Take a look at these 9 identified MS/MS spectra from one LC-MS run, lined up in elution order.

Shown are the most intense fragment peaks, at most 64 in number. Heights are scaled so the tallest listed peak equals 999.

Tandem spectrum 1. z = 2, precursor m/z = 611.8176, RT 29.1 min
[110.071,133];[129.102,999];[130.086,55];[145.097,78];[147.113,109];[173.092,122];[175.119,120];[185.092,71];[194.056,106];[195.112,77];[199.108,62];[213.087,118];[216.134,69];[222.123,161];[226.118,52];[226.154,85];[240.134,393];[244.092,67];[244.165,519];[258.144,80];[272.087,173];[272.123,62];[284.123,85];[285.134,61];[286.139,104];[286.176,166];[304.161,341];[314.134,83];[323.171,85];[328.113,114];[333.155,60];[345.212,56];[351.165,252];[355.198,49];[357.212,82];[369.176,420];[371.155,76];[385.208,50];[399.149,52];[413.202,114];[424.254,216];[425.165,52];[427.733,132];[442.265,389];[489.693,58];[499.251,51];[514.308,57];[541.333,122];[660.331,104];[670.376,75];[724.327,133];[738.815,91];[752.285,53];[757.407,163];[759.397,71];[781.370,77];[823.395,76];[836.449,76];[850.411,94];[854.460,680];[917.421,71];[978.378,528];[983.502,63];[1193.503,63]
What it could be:
#1 [Gln->pyro-Glu]-QKEPSEVPTPK	0.99
Mods: cyclisation to pyroglutamate on the N-terminus
Calculated monoisotopic mass: 1221.6241 Da
Error: -2.8 ppm
Bonds covered: 9 of 10
Organism: Homo sapiens
Ions assigned:
129.102 y1-H2O
130.086 y1-NH3
147.113 y1
185.092 PS internal
199.108 PT internal
222.123 b2-H2O
226.154 y2-H2O
240.134 b2
244.165 y2
258.144 KE internal
314.134 EPS internal
345.212 y3
351.165 b3-H2O
355.198 KEP internal
369.176 b3
413.202 PSEV internal
424.254 y4-H2O
427.733 y8++
442.265 y4
541.333 y5
670.376 y6
757.407 y7
781.370 b7
836.449 y8-H2O
854.460 y8
983.502 y9

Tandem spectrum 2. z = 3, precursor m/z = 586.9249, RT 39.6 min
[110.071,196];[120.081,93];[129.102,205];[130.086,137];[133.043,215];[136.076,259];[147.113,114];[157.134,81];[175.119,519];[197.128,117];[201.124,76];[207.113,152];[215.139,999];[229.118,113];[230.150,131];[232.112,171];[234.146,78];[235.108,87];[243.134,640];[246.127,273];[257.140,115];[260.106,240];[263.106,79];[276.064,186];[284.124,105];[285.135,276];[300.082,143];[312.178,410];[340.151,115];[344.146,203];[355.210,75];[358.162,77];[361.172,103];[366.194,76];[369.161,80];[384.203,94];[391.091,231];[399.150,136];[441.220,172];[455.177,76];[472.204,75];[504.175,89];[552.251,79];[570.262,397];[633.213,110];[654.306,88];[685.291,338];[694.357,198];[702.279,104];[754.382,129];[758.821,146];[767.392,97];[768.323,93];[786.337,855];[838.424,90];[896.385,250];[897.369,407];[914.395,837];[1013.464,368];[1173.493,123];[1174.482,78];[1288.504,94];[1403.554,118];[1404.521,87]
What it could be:
#1 IELDDC[Carbamidomethyl]VQTDEEHR	0.99
Mods: carbamidomethylation on C6
Calculated monoisotopic mass: 1757.7526 Da
Error: +0.1 ppm
Bonds covered: 11 of 13
Organism: Homo sapiens
Ions assigned:
110.071 imm(H)
133.043 imm(C(cam))
175.119 y1
201.124 LD-CO internal
215.139 a2
229.118 LD internal
232.112 C[Carbamidomethyl]V-CO internal
243.134 b2
260.106 C[Carbamidomethyl]V internal
276.064 DC[Carbamidomethyl] internal
312.178 y2
340.151 ELD-H2O internal
344.146 LDD internal
358.162 ELD internal
391.091 DDC[Carbamidomethyl] internal
441.220 y3
504.175 LDDC[Carbamidomethyl] internal
552.251 y4-H2O
570.262 y4
685.291 y5
702.279 y11++
758.821 y12++
768.323 y6-H2O
786.337 y6
896.385 y7-H2O
897.369 y7-NH3
914.395 y7
1013.464 y8
1173.493 y9
1403.554 y11

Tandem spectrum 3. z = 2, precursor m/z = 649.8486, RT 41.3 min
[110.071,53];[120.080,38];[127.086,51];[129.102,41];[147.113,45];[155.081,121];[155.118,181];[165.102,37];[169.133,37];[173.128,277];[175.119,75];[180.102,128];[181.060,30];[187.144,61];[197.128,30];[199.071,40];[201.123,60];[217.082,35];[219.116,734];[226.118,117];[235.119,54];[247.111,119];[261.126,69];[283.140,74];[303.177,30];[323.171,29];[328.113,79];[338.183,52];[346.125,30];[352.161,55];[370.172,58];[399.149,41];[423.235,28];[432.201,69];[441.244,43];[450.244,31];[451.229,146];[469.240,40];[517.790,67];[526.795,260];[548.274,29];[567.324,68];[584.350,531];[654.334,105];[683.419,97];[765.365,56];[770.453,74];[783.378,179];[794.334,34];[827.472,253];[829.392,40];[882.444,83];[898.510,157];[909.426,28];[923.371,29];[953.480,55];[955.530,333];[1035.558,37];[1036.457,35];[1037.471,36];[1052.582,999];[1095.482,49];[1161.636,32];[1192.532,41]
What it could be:
#1 M[Oxidation]VPGAGSVPAIQR	0.99
Mods: oxidation on M1
Calculated monoisotopic mass: 1297.6813 Da
Error: +1.1 ppm
Bonds covered: 9 of 12
Organism: Homo sapiens
Ions assigned:
127.086 PG-CO internal
155.081 PG internal
169.133 VP-CO internal
175.119 y1
197.128 VP internal
219.116 a2
226.118 PGA internal
247.111 b2
283.140 PGAG internal
303.177 y2
370.172 PGAGS internal
441.244 y9-NH3++
469.240 PGAGSV internal
517.790 y11-H2O++
526.795 y11++
567.324 y5-NH3
584.350 y5
683.419 y6
770.453 y7
827.472 y8
898.510 y9
955.530 y10
1035.558 y11-NH3
1052.582 y11

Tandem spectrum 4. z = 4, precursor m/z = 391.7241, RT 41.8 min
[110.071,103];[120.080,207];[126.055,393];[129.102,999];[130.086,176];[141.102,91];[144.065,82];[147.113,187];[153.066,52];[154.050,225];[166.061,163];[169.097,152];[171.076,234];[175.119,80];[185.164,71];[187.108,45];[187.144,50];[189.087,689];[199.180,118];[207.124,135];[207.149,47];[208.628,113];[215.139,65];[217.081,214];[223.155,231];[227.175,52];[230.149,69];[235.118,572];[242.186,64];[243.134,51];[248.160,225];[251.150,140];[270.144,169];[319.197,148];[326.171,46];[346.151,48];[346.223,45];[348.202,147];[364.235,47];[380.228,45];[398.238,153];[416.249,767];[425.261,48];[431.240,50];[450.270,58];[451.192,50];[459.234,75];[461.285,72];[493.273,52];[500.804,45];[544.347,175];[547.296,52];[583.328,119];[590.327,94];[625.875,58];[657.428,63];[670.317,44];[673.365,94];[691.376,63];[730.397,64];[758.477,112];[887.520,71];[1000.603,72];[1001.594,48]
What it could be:
#1 SEPHILETLKPATK	0.99
Mods: none
Calculated monoisotopic mass: 1562.8668 Da
Error: +0.3 ppm
Bonds covered: 12 of 13
Organism: Homo sapiens
Ions assigned:
110.071 imm(H)
129.102 y1-H2O
130.086 y1-NH3
147.113 y1
189.087 a2
208.628 y4++
217.081 b2
230.149 y2-H2O
248.160 y2
270.144 PAT internal
319.197 y3
348.202 PHI internal
364.235 HIL internal
398.238 y4-H2O
416.249 y4
451.192 b4
461.285 PHIL internal
493.273 HILE internal
500.804 y9++
544.347 y5
590.327 PHILE internal
625.875 y11++
657.428 y6
691.376 PHILET internal
758.477 y7
887.520 y8
1000.603 y9

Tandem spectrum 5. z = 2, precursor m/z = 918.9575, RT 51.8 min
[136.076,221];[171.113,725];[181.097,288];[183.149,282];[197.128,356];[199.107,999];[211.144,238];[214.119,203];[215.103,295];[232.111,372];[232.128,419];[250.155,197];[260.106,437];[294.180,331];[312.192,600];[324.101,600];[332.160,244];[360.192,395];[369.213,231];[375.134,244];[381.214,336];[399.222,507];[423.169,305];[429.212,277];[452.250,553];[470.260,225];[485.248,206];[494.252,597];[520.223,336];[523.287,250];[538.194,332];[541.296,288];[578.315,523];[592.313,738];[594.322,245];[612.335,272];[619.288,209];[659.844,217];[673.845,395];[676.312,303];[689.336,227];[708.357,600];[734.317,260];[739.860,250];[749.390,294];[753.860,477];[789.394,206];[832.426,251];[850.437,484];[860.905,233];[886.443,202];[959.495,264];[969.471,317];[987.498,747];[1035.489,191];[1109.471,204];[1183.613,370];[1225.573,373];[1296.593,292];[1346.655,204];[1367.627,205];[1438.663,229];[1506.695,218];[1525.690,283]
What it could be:
#1 TPLSAAAHTHPVYC[Carbamidomethyl]VNV	0.99
Mods: carbamidomethylation on C14
Calculated monoisotopic mass: 1835.8989 Da
Error: +0.9 ppm
Bonds covered: 13 of 16
Ions assigned:
136.076 imm(Y)
171.113 a2
181.097 b2-H2O
183.149 PL-CO internal
197.128 PV internal
199.107 b2
211.144 PL internal
214.119 y2-H2O
215.103 y2-NH3
232.111 C[Carbamidomethyl]V-CO internal
232.128 y2
260.106 C[Carbamidomethyl]V internal
294.180 b3-H2O
312.192 b3
324.101 YC[Carbamidomethyl] internal
360.192 PVY internal
369.213 PLSA internal
381.214 b4-H2O
399.222 b4
423.169 VYC[Carbamidomethyl] internal
452.250 b5-H2O
470.260 b5
485.248 b10-H2O++
494.252 b10++
520.223 PVYC[Carbamidomethyl] internal
523.287 b6-H2O
541.296 b6
592.313 b12++
594.322 b7-H2O
612.335 b7
619.288 PVYC[Carbamidomethyl]V internal
673.845 b13++
749.390 b8
753.860 b14++
832.426 b9-H2O
850.437 b9
987.498 b10
1183.613 b12
1225.573 y10
1506.695 b14

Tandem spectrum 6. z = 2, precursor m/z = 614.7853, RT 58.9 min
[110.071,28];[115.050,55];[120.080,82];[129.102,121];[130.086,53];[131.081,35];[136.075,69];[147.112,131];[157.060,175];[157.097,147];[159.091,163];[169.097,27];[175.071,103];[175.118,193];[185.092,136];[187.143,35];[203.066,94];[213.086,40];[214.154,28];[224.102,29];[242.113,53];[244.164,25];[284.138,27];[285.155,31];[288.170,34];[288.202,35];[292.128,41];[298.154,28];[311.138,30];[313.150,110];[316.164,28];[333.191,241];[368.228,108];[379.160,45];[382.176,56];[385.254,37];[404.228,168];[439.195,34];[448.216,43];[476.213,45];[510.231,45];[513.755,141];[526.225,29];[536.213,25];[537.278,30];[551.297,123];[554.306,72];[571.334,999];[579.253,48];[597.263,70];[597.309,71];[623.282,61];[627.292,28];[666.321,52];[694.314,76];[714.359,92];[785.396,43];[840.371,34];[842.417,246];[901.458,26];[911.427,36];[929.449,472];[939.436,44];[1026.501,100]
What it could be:
#1 SDPSGAYFAWK	0.99
Mods: none
Calculated monoisotopic mass: 1227.5560 Da
Error: +0.0 ppm
Bonds covered: 9 of 10
Organism: Homo sapiens
Ions assigned:
120.080 imm(F)
129.102 y1-H2O
130.086 y1-NH3
136.075 imm(Y)
147.112 y1
157.097 PS-CO internal
159.091 imm(W)
175.071 a2
185.092 PS internal
203.066 b2
213.086 DP internal
224.102 PSG-H2O internal
242.113 PSG internal
292.128 GAY internal
311.138 YF internal
313.150 PSGA internal
316.164 y2-NH3
333.191 y2
379.160 SGAY internal
382.176 AYF internal
404.228 y3
439.195 GAYF internal
476.213 PSGAY internal
513.755 y9++
551.297 y4
623.282 PSGAYF internal
714.359 y5
785.396 y6
842.417 y7
929.449 y8
1026.501 y9

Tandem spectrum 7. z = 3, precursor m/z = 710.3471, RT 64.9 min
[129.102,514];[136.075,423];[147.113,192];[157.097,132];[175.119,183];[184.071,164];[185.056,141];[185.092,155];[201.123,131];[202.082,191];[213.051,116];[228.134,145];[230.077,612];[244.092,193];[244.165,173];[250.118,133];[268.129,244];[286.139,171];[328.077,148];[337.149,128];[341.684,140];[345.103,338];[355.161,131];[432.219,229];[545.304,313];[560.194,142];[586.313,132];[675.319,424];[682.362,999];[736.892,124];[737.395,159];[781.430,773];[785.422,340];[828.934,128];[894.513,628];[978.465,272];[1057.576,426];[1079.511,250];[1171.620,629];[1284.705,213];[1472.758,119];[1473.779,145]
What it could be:
#1 NDDQSPSTLNYLVHLQER	0.99
Mods: none
Calculated monoisotopic mass: 2128.0185 Da
Error: +0.5 ppm
Bonds covered: 14 of 17
Organism: Homo sapiens
Ions assigned:
136.075 imm(Y)
157.097 SP-CO internal
175.119 y1
185.092 SP internal
202.082 a2
213.051 b2-NH3
228.134 LN internal
230.077 b2
244.092 DQ internal
268.129 PST-H2O internal
286.139 PST internal
328.077 b3-NH3
341.684 y5++
345.103 b3
432.219 y3
545.304 y4
560.194 b5
586.313 y9++
682.362 y5
736.892 y12++
737.395 y12++ isotope
781.430 y6
785.422 y13++
828.934 y14++
894.513 y7
1057.576 y8
1171.620 y9
1284.705 y10

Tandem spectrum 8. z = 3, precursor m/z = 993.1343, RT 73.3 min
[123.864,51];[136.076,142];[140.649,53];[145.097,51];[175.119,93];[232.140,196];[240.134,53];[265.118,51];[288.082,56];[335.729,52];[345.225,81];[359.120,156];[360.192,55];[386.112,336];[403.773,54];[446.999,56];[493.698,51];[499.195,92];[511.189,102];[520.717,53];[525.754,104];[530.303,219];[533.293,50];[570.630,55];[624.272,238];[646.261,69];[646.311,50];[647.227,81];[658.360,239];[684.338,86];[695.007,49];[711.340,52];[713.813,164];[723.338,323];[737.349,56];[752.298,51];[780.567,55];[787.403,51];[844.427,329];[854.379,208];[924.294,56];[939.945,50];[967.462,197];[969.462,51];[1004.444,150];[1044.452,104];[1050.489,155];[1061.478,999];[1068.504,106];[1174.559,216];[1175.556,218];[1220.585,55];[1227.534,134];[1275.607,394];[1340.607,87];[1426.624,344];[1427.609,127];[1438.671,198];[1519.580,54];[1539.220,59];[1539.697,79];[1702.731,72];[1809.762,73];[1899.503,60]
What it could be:
#1 SGNDHLVMLTADGDLYTLGC[Carbamidomethyl]GEQGQLGR	0.99
Mods: carbamidomethylation on C20
Calculated monoisotopic mass: 2976.3706 Da
Error: +3.5 ppm
Bonds covered: 19 of 27
Organism: Homo sapiens
Ions assigned:
136.076 imm(Y)
175.119 y1
232.140 y2
265.118 YT internal
288.082 DGD internal
345.225 y3
359.120 ADGD internal
511.189 b5
525.754 b10-H2O++
530.303 y5
624.272 b6
658.360 y6
713.813 b14++
723.338 b7
787.403 y7
844.427 y8
854.379 b8
967.462 b9
1004.444 y9
1044.452 y10-NH3
1050.489 b10-H2O
1061.478 y10
1068.504 b10
1174.559 y11
1175.556 y11 isotope
1275.607 y12
1426.624 b14
1438.671 y13
1539.697 b15

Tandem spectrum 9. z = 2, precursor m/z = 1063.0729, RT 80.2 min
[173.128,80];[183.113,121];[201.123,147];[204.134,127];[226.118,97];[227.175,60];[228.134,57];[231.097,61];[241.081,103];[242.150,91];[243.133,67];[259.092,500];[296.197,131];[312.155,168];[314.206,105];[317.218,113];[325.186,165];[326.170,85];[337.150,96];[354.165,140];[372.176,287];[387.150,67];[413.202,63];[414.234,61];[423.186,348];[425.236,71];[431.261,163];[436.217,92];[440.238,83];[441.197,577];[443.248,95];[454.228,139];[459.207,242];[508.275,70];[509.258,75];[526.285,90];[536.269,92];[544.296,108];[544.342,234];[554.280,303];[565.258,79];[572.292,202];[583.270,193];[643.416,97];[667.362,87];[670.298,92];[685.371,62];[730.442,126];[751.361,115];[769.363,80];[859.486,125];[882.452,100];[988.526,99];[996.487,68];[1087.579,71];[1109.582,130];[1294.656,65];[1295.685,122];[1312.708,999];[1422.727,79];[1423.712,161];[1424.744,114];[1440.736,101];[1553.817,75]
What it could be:
#1 EEISLLQPQVEESVLNLGK	0.99
Mods: none
Calculated monoisotopic mass: 2124.1314 Da
Error: -0.1 ppm
Bonds covered: 15 of 18
Organism: Homo sapiens
Ions assigned:
173.128 IS-CO internal
183.113 IS-H2O internal
201.123 IS internal
204.134 y2
226.118 QP internal
227.175 LL internal
228.134 QV internal
231.097 a2
241.081 b2-H2O
242.150 LQ internal
243.133 EI internal
259.092 b2
296.197 ISL-H2O internal
314.206 ISL internal
317.218 y3
325.186 PQV internal
354.165 b3-H2O
372.176 b3
414.234 y4-NH3
431.261 y4
441.197 b4-H2O
443.248 EISL internal
454.228 PQVE internal
459.207 b4
544.296 y10++
544.342 y5
554.280 b5-H2O
572.292 b5
583.270 PQVEE internal
643.416 y6
667.362 b6-H2O
670.298 PQVEES internal
685.371 b6
730.442 y7
859.486 y8
988.526 y9
1295.685 y12-NH3
1312.708 y12

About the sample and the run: Organism: Homo sapiens. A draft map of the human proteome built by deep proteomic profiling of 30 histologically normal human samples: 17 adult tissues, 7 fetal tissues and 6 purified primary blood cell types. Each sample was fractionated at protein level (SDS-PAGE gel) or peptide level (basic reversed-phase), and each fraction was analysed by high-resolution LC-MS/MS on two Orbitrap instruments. Sample details: clinical group: histologically normal; time: adult; material: B cells; extract: basic reversed-phase peptide fractionation; method: basic reversed-phase fractionation, LTQ Orbitrap Elite; fraction: 13. Fragmentation technique: HCD.